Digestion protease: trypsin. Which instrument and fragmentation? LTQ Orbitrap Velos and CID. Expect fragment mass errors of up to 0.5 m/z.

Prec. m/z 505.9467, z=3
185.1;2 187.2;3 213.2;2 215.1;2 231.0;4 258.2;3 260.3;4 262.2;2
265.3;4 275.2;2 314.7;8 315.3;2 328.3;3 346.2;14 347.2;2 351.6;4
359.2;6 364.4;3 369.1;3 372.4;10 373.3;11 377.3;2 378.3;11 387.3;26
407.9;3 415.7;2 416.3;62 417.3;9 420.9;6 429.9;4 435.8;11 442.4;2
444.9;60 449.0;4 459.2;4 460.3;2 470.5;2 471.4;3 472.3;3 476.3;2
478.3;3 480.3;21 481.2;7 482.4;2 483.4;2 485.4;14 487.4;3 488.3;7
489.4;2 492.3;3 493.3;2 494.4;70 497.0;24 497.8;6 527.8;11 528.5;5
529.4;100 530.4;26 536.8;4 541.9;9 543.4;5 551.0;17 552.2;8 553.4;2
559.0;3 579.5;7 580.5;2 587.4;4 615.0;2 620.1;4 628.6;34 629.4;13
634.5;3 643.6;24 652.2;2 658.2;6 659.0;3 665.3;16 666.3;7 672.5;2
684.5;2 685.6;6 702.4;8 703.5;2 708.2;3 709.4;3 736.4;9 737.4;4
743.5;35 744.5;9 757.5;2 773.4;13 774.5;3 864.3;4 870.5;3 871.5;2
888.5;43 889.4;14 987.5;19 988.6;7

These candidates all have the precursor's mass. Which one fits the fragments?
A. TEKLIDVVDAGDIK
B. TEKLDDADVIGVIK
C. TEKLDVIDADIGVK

Answer: B

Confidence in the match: very strong, 99%
Assigned peaks: y2 at 260.3, b3 at 359.2, y7^2+ at 372.4, b7-18^2+ at 378.3, b7^2+ at 387.3, y8^2+ at 407.9, y4 at 416.3, y4 isotope at 417.3, b8-18^2+ at 435.8, b8^2+ at 444.9, b9-18^2+ at 485.4, b9^2+ at 494.4, y5 at 529.4, y5 isotope at 530.4, b10-18^2+ at 541.9, b10^2+ at 551.0, b5 at 587.4, y6 at 628.6, y6 isotope at 629.4, y12^2+ at 643.6, b6 at 702.4, b6 isotope at 703.5, y7 at 743.5, y7 isotope at 744.5, b7 at 773.4, b7 isotope at 774.5, b8 at 888.5, b8 isotope at 889.4, b9 at 987.5, b9 isotope at 988.6